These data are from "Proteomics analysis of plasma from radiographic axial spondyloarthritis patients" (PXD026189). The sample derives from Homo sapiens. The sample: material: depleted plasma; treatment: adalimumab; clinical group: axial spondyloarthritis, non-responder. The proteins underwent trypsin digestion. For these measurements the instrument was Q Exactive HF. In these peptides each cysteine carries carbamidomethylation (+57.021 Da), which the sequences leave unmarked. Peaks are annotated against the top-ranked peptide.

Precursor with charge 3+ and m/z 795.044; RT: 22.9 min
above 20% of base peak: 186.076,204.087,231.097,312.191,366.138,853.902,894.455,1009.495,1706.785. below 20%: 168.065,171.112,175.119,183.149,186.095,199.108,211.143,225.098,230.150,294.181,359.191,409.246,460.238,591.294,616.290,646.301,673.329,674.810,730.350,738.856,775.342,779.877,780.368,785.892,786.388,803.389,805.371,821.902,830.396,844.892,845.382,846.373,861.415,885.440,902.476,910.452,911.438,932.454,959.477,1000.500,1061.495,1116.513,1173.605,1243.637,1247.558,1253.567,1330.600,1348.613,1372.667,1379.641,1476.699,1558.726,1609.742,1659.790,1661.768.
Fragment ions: none made
Assignment: no reliable match